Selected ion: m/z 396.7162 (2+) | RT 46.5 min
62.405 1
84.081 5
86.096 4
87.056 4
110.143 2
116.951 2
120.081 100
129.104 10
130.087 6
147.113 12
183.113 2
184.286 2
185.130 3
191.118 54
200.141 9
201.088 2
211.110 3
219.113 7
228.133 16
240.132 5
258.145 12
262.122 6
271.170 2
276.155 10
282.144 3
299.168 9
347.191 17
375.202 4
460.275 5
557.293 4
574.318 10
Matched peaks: K-NH3 immonium (84.081) | L/I immonium (86.096) | N immonium (87.056) | F immonium (120.081) | y1-H2O (129.104) | y1-NH3 (130.087) | y1 (147.113) | LA internal (185.130) | a2 (191.118) | NL-CO internal (200.141) | AE internal (201.088) | b2 (219.113) | NL internal (228.133) | y2-H2O (258.145) | y2 (276.155) | NLA internal (299.168) | y3 (347.191) | FNL internal (375.202) | y4 (460.275) | y5-NH3 (557.293) | y5 (574.318)
Peptide call: AFNLAEK (confidence 99%)
Explained intensity: 92% | Bond coverage: 5 of 6 | From protein: Glycine--tRNA ligase beta subunit (glyS, Q04JM8) | Location: 582-588 | Stretches of unproven order: A1-F2

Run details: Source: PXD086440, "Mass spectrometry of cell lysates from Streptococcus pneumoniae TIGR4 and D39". The study covers Streptococcus pneumoniae TIGR4 and Streptococcus pneumoniae D39. Digestion enzyme: trypsin. The instrument was Q Exactive HF.